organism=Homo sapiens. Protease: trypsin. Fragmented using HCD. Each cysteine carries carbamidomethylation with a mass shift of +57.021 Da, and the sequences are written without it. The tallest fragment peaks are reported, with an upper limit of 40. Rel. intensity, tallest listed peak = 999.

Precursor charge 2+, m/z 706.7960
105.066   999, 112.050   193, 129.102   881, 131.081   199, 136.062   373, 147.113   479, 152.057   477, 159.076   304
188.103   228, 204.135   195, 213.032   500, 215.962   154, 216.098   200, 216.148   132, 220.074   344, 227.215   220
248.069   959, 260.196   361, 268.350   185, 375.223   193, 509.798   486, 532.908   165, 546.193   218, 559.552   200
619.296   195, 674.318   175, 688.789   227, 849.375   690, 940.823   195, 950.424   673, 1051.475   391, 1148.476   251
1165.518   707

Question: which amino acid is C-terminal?
Lysine [K].

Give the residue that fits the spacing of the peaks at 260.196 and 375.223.
The two peaks differ by 115.027; this matches aspartate (D), residue mass 115.027.

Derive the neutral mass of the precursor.
That works out to 1411.577 Da: (m/z − 1.00728) × 2.

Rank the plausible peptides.
SCNTTTEDEDLK
Est. probability: 99%
Alternative assignments: nothing close

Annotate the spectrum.
ion	m/z
y1	147.11
y2	260.20
y3	375.22
y5	619.30
y7	849.38
y8	950.42
y9	1051.48
y10	1165.52
b2	248.07
y1-H2O	129.10
b5-H2O	546.19
a2	220.07
internal NT-CO	188.10
internal NT	216.10